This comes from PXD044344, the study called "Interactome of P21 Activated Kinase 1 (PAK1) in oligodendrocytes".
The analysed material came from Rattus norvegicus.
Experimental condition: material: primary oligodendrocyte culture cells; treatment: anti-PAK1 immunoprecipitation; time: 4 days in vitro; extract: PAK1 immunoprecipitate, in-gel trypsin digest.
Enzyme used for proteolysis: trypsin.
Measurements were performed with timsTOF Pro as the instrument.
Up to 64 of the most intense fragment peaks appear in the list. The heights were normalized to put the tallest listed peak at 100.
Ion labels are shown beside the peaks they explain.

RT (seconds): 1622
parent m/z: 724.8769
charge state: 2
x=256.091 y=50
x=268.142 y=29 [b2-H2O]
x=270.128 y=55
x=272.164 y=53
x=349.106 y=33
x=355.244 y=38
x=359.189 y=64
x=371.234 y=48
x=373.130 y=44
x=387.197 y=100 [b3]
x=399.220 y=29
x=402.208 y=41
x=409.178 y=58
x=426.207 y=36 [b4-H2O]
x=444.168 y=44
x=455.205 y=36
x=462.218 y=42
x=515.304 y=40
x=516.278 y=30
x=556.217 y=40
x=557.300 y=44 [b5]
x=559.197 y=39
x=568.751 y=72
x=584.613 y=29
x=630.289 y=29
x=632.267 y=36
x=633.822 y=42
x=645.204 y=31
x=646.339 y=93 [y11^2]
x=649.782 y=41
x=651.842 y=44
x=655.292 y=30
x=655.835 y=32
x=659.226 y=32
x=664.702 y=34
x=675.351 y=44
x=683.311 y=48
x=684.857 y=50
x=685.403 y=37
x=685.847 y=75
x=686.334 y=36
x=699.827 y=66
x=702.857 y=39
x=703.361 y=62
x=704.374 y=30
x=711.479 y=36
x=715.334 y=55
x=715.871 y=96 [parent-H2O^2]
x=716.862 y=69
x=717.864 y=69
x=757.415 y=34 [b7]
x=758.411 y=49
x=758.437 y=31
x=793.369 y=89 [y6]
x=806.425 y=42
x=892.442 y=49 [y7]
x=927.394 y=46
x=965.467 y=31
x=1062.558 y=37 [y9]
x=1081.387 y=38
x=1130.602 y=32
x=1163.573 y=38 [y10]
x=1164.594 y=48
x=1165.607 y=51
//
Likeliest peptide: [Carbamyl]-NKTGLVTTTWER (0.30)
Neutral mass: 1447.739 Da